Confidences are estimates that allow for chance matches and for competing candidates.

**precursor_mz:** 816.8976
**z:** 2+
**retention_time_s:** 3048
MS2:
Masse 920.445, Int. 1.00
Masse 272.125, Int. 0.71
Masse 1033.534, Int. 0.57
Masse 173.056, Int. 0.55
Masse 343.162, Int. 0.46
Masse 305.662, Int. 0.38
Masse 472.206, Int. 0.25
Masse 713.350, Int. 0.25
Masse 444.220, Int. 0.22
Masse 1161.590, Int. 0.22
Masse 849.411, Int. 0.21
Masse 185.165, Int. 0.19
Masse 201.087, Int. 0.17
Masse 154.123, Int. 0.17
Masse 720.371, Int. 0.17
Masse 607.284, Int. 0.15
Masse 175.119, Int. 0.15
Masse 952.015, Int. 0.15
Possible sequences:
- (+43.01)-EVAEQLAEIYGPDR (very likely)
Precursor error: +0.9 ppm; Cleavages seen: 11 of 13; Protein: Dolichol-phosphate mannosyltransferase subunit 1 (Dpm1, O70152); Stretches of unproven order: G11-D13
Peak identities: b1 (173.056) | y1 (175.119) | int. AE (201.087) | b2 (272.125) | b3 (343.162) | y4 (444.220) | b4 (472.206) | y5 (607.284) | b6 (713.350) | y6 (720.371) | y7 (849.411) | y8 (920.445) | y9 (1033.534) | y10 (1161.590)

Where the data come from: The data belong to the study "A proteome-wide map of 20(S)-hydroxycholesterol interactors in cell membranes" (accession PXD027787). Sample origin: Mus musculus. Proteins were proteolysed with trypsin. MS2 fragmentation method: HCD.